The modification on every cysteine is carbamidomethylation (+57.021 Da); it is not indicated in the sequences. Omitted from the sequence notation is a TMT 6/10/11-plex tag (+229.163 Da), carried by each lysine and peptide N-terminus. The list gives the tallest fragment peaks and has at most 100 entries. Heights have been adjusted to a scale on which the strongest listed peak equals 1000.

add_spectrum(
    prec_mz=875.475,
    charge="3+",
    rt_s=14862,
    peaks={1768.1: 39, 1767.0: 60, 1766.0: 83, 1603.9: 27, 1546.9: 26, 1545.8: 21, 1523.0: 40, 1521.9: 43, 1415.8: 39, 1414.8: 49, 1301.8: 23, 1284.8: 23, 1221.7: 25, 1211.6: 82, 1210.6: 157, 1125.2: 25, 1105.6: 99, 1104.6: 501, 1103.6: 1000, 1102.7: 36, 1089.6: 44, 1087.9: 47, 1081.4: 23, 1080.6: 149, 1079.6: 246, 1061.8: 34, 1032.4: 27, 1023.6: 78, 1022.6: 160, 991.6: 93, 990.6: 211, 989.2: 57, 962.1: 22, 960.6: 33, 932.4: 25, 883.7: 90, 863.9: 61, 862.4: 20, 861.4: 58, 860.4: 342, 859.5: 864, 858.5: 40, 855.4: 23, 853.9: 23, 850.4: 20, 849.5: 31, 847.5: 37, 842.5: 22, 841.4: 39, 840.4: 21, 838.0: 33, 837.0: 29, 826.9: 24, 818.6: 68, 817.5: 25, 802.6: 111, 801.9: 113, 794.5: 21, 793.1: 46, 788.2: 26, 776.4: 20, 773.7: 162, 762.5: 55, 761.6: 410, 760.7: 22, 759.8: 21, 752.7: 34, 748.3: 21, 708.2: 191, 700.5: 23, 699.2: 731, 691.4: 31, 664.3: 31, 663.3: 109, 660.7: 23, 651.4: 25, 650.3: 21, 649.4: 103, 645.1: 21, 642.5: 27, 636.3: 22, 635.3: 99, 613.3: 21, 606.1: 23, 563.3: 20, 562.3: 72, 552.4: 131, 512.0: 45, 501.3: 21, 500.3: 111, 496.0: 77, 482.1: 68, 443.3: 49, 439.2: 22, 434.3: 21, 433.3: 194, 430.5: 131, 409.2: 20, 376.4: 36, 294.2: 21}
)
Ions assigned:
376.4	y(1) +K
433.3	y(2) +G
649.4	y(4) +SE
859.5	y(6) +PL
430.5	y(6)^2
1022.6	y(7) +Y
1079.6	y(8) +G
1210.6	y(9) +M
1521.9	y(12) +PTL
761.6	y(12)^2
691.4	b(4)
990.6	b(6) +WI
1103.6	b(7) +I
552.4	b(7)^2
1301.8	b(9) +PT
651.4	b(9)^2
1414.8	b(10) +L
708.2	b(10)^2
1545.8	b(11) +M
773.7	b(11)^2
801.9	b(12)^2 +G
1766.0	b(13) +Y
883.7	b(13)^2
699.2	b(10)-H2O^2
663.3	a(4)
849.5	a(5)
434.3	y(2)+i
650.3	y(4)+i
860.4	y(6)+i
991.6	b(6)+i
1023.6	y(7)+i
1080.6	y(8)+i
1104.6	b(7)+i
1211.6	y(9)+i
1415.8	b(10)+i
1523.0	y(12)+i
1546.9	b(11)+i
1767.0	b(13)+i
Matches:
* QEFGWIIPTLMGYPLSEGK - almost certain
Elemental formula: C118[13C]8H192N24[15N]2O32S
Share of listed intensity explained: 75%
Bond coverage: 11 of 18
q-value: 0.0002

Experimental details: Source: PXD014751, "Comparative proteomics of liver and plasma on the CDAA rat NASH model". Material from Rattus norvegicus was analysed. The sample: strain: Han Wistar (RjHan:WI); time: 12 weeks on diet; diet: CDAA and CSAA animals mixed in one TMT plex. Digest: trypsin. Acquisition: CID on Orbitrap Fusion Lumos. The fragment scans are low resolution (about ±0.5 m/z).